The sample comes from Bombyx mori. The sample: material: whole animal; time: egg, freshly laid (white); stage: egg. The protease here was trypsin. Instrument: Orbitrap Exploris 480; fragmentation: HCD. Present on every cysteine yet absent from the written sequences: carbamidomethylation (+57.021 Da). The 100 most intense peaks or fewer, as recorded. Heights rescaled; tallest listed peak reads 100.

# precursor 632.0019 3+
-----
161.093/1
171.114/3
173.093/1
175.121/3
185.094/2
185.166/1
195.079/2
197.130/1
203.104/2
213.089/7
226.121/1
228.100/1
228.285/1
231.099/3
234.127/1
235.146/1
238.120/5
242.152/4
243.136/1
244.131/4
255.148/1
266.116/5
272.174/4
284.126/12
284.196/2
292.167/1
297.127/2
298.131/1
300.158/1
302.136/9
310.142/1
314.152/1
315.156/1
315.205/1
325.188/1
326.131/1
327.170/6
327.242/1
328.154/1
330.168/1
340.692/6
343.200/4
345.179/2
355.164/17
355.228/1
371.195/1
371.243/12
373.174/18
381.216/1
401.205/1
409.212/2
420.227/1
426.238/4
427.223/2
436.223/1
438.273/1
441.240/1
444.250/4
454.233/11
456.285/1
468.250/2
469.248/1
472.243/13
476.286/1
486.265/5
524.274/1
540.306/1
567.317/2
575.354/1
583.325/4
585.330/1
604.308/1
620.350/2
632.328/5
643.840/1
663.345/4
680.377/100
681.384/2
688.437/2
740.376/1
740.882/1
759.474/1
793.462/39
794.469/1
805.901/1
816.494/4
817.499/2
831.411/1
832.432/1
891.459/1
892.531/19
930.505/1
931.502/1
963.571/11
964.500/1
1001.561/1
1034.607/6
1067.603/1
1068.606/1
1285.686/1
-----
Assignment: IGIMGHSMGGHGALVSTLR
Probability: 90%
Alternative assignments: nothing close
Mass error: +6.6 ppm
Explained intensity: 9%
From protein: S-formylglutathione hydrolase (A0A8R2AJN6)
Species: Bombyx mori
Precursor neutral mass: 1892.984 Da
Stretches of unproven order: I1-G2, G5-H6, S7-M8, G9-H11, S16-L18
Fragment assignments: y(1) at 175.121, y(4) at 476.286, y(5) at 575.354, y(6) at 688.437, y(7) at 759.474, y(8) at 816.494, y(11) at 1067.603, y(13) at 1285.686, y(15)++ at 740.376, y(16)++ at 805.901, b(2) at 171.114, b(3) at 284.196, y(3)-H2O at 371.243, y(15)++ isotope at 740.882, y(8) isotope at 817.499, y(11) isotope at 1068.606
Apparently also in the isolation window: ETAAVIPPDVPR (2+), giving b(2) at 231.099, y(2) at 272.174, b(3) at 302.136, b(4) at 373.174, b(5) at 472.243, y(5) at 583.325, b(6) at 585.330, y(6) at 680.377, y(7) at 793.462, y(8) at 892.531, y(9) at 963.571, y(10) at 1034.607